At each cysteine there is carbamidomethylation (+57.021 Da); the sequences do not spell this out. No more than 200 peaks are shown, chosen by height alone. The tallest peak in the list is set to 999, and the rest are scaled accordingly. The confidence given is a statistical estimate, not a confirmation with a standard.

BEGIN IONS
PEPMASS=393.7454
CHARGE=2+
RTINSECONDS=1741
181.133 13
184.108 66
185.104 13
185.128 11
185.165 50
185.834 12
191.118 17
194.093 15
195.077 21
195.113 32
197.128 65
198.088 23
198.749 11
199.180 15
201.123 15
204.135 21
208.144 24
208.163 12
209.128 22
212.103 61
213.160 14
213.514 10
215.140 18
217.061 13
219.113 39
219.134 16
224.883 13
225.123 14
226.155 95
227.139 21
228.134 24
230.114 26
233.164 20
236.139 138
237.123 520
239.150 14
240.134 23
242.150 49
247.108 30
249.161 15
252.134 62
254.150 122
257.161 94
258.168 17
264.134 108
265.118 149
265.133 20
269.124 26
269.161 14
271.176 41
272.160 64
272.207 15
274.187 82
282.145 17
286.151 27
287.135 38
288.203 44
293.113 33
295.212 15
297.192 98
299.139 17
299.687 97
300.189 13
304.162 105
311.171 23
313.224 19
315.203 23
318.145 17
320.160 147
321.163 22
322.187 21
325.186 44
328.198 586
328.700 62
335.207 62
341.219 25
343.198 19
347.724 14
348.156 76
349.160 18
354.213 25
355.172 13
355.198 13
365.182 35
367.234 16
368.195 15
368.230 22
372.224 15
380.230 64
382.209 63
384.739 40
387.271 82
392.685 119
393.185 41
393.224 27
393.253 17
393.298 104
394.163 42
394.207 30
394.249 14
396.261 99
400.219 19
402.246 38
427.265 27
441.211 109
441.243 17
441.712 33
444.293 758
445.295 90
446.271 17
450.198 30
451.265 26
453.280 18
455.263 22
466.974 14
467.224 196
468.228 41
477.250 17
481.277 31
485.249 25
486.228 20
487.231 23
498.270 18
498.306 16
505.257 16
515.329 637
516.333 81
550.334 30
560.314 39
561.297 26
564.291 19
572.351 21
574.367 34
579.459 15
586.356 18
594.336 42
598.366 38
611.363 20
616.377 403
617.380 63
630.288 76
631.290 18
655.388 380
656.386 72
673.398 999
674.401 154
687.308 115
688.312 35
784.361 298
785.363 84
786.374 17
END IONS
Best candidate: LGTAGLVR [0.99]
PTMs: none; Molecular formula: C34H63N11O10; Mass error: +0.4 ppm; Bonds covered: 6 of 7; From protein: T-complex protein 1 subunit epsilon (CTHT_0044220, G0S918); Residues the ladder does not order: V7-R8
Interpreted peaks:
185.165: internal LV-CO
212.103: internal GTA-H2O
213.160: internal LV
230.114: internal GTA
242.150: internal AGL
254.150: b_3-H2O
257.161: y_2-NH3
258.168: y_5++
272.160: b_3
274.187: y_2
287.135: internal GTAG
299.687: y_6-H2O++
300.189: y_6-H2O++ M+1
315.203: a_4
325.186: b_4-H2O
328.198: y_7-H2O++
328.700: y_7-H2O++ M+1
341.219: internal AGLV
343.198: b_4
372.224: a_5
382.209: b_5-H2O
384.739: precursor-H2O++
387.271: y_3
400.219: b_5
427.265: y_4-NH3
444.293: y_4
445.295: y_4 M+1
498.306: y_5-NH3
515.329: y_5
516.333: y_5 M+1
598.366: y_6-H2O
616.377: y_6
617.380: y_6 M+1
655.388: y_7-H2O
656.386: y_7-H2O M+1
673.398: y_7
674.401: y_7 M+1
Probable co-eluting peptide: GIKPPGYYER (3+, m/z 393.88): y_2 304.162, b_4 396.261, y_3 467.224, b_6 550.334, y_4 630.288, y_5 687.308, y_6 784.361

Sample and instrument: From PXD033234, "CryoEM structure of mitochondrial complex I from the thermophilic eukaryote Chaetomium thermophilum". Taxonomy: Thermochaetoides thermophila. Experimental condition: material: purified mitochondrial complex I. The protease here was trypsin. For these measurements the instrument was Orbitrap Fusion Lumos and fragmentation was done by HCD.